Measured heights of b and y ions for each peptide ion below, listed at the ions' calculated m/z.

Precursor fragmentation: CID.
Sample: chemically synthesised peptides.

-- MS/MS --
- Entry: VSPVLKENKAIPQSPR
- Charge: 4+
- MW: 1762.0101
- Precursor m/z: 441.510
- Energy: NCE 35
Peak m/z	Int.	annotation
175.1190	1	y1+
180.1055	1	y3++
187.1077	5	b2+
244.1348	1	y4++
272.1717	1	y2+
284.1605	1	b3+
292.6612	2	y5++
312.7076	1	b6++
332.5343	1	b9+++
337.5296	1	y9+++
349.2032	1	y6++
356.2133	1	b10+++
359.2037	1	y3+
377.2289	1	b7++
380.5438	1	y10+++
383.2289	1	b4+
426.2590	1	b12+++
434.2504	1	b8++
448.7693	1	y8++
460.9368	1	y12+++
468.9452	1	b13+++
487.2623	1	y4+
493.9596	1	y13+++
496.3130	1	b5+
498.2979	1	b9++
505.7907	1	y9++
526.3105	100	y14+++
555.3212	15	y15+++
570.3120	1	y10++
584.3151	1	y5+
590.3585	1	b11++
624.4079	1	b6+
634.3595	1	y11++
638.8848	1	b12++
690.9016	1	y12++
697.3992	1	y6+
702.9141	1	b13++
740.4357	1	y13++
746.4301	1	b14++
768.4363	1	y7+
867.4935	1	b8+
896.5312	1	y8+
995.5884	1	b9+

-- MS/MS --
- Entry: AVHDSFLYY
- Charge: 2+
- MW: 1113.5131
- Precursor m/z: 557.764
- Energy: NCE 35
Peak m/z	Int.	annotation
171.1128	1	b2+
182.0812	26	y1+
212.1030	1	b4++
308.1717	1	b3+
329.1532	2	b6++
345.1445	48	y2+
385.6952	1	b7++
423.1987	1	b4+
458.2286	12	y3+
467.2269	43	b8++
510.2307	1	b5+
522.2453	1	y8++
605.2970	1	y4+
657.2991	5	b6+
692.3290	1	y5+
770.3832	66	b7+
807.3560	1	y6+
933.4465	100	b8+
944.4149	1	y7+

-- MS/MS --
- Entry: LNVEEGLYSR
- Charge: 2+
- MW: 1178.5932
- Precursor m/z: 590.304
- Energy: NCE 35
Peak m/z	Int.	annotation
175.1190	2	y1+
228.1343	46	b2+
262.1510	16	y2+
298.1635	1	y5++
327.2027	22	b3+
425.2143	47	y3+
427.2061	1	y7++
456.2453	20	b4+
476.7404	12	y8++
533.7618	6	y9++
538.2984	12	y4+
595.3198	57	y5+
642.3093	5	b6+
724.3624	72	y6+
755.3934	16	b7+
853.4050	100	y7+
918.4567	11	b8+
952.4734	88	y8+
1005.4888	3	b9+
1066.5164	6	y9+

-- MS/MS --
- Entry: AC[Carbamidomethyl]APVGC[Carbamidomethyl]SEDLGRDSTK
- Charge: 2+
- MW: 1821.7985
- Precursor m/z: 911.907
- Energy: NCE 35
Peak m/z	Int.	annotation
303.1122	3	b3+
335.1925	8	y3+
400.1649	2	b4+
446.2302	2	y8++
450.2195	3	y4+
499.2333	7	b5+
510.7515	1	y9++
554.2675	2	y10++
556.2548	3	b6+
606.3206	4	y5+
663.3420	23	y6+
712.3278	4	y13++
716.2855	6	b7+
760.8541	100	y14++
776.4261	80	y7+
788.3300	5	b15++
796.3727	61	y15++
803.3174	1	b8+
838.8538	2	b16++
876.3880	9	y16++
891.4531	13	y8+
932.3600	4	b9+
1020.4956	3	y9+
1047.3870	29	b10+
1107.5277	17	y10+
1160.4711	5	b11+
1217.4926	1	b12+
1267.5583	8	y11+
1324.5797	32	y12+
1373.5936	3	b13+
1423.6482	5	y13+
1488.6206	20	b14+
1520.7009	23	y14+
1575.6526	3	b15+
1591.7380	5	y15+
1676.7003	1	b16+

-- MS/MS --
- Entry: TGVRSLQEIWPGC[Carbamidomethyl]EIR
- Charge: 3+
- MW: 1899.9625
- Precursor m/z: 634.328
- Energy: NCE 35
Peak m/z	Int.	annotation
251.1426	1	b5++
258.1448	1	b3+
288.2030	4	y2+
289.1418	1	y4++
366.1789	37	y6++
371.7140	1	b7++
414.2459	1	b4+
417.2456	1	y3+
436.2352	8	b8++
459.2185	24	y7++
492.7773	30	b9++
501.2780	2	b5+
515.7606	2	y8++
577.2762	12	y4+
580.2819	1	y9++
585.8170	100	b10++
614.3621	2	b6+
644.3112	1	y10++
662.8541	1	b12++
700.8532	1	y11++
731.3505	88	y6+
742.4206	2	b7+
744.3692	1	y12++
807.3907	2	b14++
822.4197	1	y13++
863.9327	4	b15++
871.4632	8	b8+
900.4647	1	y15++
917.4298	20	y7+
984.5472	24	b9+
1030.5139	1	y8+
1159.5564	1	y9+
1170.6266	12	b10+
1487.7311	1	y12+

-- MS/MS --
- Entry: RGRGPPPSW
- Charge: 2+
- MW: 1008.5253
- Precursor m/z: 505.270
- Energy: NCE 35
Peak m/z	Int.	annotation
205.0972	18	y1+
214.1299	12	b2+
292.1292	8	y2+
311.1826	22	b6++
359.7090	9	b7++
370.2310	19	b3+
389.1819	31	y3+
403.2250	100	b8++
427.2194	26	y8++
427.2524	26	b4+
486.2347	61	y4+
524.3052	1	b5+
583.2875	77	y5+
640.3090	15	y6+
718.4107	1	b7+
796.4100	5	y7+
805.4427	5	b8+
853.4315	13	y8+

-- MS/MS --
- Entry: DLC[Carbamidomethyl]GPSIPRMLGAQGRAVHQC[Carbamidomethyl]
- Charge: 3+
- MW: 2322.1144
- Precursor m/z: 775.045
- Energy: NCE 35
Peak m/z	Int.	annotation
222.5866	1	y3++
229.1183	2	b2+
272.1208	1	y4++
307.1071	3	y2+
389.1489	4	b3+
414.2007	3	y7++
444.1660	6	y3+
446.1704	2	b4+
478.2300	1	y8++
513.7485	2	y9++
542.2593	2	y10++
543.2231	2	b5+
543.2344	2	y4+
564.2704	1	b10++
614.2715	6	y5+
620.8125	5	b11++
630.2552	3	b6+
649.3232	2	b12++
664.3215	3	y12++
684.8417	6	b13++
742.3721	8	y13++
743.3392	16	b7+
748.8710	23	b14++
777.3818	1	b15++
790.8985	34	y14++
827.3941	8	y7+
840.3920	2	b8+
847.4405	7	y15++
855.4323	5	b16++
890.9509	6	b17++
890.9565	6	y16++
939.4829	52	y17++
940.4851	43	b18++
955.4526	5	y8+
967.9937	100	y18++
996.4931	2	b9+
1009.0146	89	b19++
1026.4897	2	y9+
1048.0089	40	y19++
1073.0438	11	b20++
1083.5112	3	y10+
1104.5510	1	y20++
1127.5336	1	b10+
1196.5953	1	y11+
1240.6177	1	b11+
1297.6392	1	b12+
1327.6357	1	y12+
1368.6763	1	b13+
1553.7563	1	b15+
1709.8574	1	b16+